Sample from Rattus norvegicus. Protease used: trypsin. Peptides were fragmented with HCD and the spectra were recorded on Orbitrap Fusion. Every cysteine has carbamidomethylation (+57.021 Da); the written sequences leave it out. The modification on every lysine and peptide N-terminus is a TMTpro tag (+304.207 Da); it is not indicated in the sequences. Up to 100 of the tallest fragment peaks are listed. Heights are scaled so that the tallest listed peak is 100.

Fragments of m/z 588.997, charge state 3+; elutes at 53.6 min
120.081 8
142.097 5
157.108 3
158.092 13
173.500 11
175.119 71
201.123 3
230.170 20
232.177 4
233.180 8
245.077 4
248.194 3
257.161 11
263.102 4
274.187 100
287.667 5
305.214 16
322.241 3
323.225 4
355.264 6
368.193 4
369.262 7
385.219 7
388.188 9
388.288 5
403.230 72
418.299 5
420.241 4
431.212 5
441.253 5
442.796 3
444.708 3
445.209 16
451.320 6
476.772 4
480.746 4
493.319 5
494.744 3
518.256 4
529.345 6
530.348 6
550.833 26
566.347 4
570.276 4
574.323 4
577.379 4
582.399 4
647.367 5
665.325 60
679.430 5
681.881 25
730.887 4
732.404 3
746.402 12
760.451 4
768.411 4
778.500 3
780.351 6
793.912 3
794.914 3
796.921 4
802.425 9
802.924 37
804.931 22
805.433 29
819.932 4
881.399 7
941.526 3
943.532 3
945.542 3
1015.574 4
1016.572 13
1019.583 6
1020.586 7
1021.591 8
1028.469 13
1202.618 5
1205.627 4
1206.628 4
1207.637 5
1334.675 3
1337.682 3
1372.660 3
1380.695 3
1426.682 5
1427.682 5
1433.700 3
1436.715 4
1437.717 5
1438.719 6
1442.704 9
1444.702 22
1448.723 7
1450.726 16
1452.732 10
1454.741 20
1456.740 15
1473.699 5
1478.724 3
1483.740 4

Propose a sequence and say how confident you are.
KFTDFDEVR - very high

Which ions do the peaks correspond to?
175.119 -> y1, 274.187 -> y2, 403.230 -> y3, 518.256 -> y4, 665.325 -> y5, 780.351 -> y6, 881.399 -> y7, 1028.469 -> y8, 369.262 -> b1²⁺, 442.796 -> b2²⁺, 493.319 -> b3²⁺, 550.833 -> b4²⁺, 681.881 -> b6²⁺, 746.402 -> b7²⁺, 157.108 -> y1-H2O, 158.092 -> y1-NH3, 257.161 -> y2-NH3, 385.219 -> y3-H2O, 245.077 -> internal-DE, 263.102 -> internal-DF, 120.081 -> immonium F, 305.214 -> whole tag